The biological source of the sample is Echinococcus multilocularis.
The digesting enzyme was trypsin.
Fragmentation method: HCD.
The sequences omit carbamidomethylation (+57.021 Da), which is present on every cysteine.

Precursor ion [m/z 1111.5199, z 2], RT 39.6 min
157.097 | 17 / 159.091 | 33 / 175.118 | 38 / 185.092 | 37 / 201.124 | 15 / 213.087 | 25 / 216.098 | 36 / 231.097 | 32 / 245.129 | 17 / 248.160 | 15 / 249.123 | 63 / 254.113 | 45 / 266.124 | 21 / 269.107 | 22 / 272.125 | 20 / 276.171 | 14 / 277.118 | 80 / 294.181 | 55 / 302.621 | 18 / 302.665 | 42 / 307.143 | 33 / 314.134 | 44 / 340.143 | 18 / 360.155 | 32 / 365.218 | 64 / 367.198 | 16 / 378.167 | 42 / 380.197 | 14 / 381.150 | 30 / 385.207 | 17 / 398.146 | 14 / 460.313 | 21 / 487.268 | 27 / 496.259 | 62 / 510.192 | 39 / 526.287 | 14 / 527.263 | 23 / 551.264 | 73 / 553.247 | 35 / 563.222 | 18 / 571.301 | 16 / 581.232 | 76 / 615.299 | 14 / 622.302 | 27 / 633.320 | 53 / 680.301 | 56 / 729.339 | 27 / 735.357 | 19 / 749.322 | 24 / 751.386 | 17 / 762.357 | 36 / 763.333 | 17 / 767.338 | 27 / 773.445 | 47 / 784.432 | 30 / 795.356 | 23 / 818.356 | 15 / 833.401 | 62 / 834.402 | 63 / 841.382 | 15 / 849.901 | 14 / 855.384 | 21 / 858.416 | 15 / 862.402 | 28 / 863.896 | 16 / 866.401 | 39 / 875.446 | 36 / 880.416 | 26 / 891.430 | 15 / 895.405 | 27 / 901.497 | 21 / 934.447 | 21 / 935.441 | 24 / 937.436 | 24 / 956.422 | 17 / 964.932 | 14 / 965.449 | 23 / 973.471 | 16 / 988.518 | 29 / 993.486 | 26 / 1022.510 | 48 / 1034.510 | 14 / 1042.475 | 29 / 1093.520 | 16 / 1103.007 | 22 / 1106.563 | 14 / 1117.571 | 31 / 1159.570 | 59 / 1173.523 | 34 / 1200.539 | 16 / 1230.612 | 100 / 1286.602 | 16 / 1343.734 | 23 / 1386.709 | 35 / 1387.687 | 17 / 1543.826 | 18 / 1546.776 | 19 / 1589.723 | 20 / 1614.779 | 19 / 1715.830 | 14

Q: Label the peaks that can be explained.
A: [(294.181, "y2"), (365.218, "y3"), (496.259, "y4"), (633.320, "y5"), (762.357, "y6"), (875.446, "y7"), (1022.510, "y8"), (1159.570, "y9"), (1230.612, "y10"), (1386.709, "y12"), (1614.779, "y14"), (1715.830, "y15"), (858.416, "y15^2"), (973.471, "y17^2"), (277.118, "b2"), (378.167, "b3"), (1200.539, "b11"), (1589.723, "b14"), (795.356, "b14^2"), (863.896, "b15^2"), (964.932, "b17^2"), (276.171, "y2-18"), (849.901, "y15-17^2"), (360.155, "b3-18"), (855.384, "b15-17^2"), (956.422, "b17-17^2"), (249.123, "a2"), (1103.007, "parent-17^2"), (340.143, "internal HMA"), (398.146, "internal EHM"), (527.263, "internal HFLE")]

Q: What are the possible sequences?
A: FETETNNGVAHFLEHMAFK
How sure: 0.99
Other possibilities: none close
Probable second peptide in the scan: SPSLWEEEEVVTPNAPFCK, charge 2, m/z 1110.02; its peaks: b2 185.092, b3 272.125, y2 307.143, b4 385.207, y4 551.264, y5 622.302, y7 833.401, y8 934.447